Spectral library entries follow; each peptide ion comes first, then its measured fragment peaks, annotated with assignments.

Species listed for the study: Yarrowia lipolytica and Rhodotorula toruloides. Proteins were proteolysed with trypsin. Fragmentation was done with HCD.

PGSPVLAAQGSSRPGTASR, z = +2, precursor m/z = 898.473
115.5853 1
115.7505 1
149.2508 1
150.4339 2
155.0808 4 b2
157.1075 2 y1-18
169.1323 5 int. PV-28
174.1671 1
175.1177 10 y1
178.3114 5
197.1294 3 int. PV
224.1001 2 b3-18
224.6059 9
224.6343 6
242.1117 9 b3
310.2104 4 int. PVL
381.2531 2
410.2427 3
438.2353 8 b5
454.2727 1
487.2075 2
523.3221 4 a6
533.3049 2 b6-18
551.3185 6 b6
588.3090 21 y6
622.3531 6 b7
623.3034 3
679.8588 4 y14^2
768.9084 3 y16-18^2
769.4073 5 y16-17^2
777.9203 16 y16^2
812.4297 2 y17-18^2
821.4399 8 b9
849.9430 4 y18^2
867.4588 4
868.4467 6
874.4666 7
875.9874 2
876.4636 16
880.4452 18
883.4684 25
889.4675 71 prec-18^2
889.6667 4
889.9612 100 prec-17^2
933.4672 2
958.4683 12 y10-17
975.4952 4 y10
1086.5194 8 y11-17
1103.5592 3 y11
1114.5469 3
1157.5653 14 y12-17
1174.5944 4 y12
1180.6362 2 a13
1185.6123 3
1208.6371 19 b13
1228.5997 14 y13-17
1245.6421 3 y13
1298.6787 3
1341.6876 10 y14-17
1358.6968 3 y14
1451.0879 2
1537.8217 3 y16-17
1621.8344 6 b18
1639.8341 7
How sure: 99%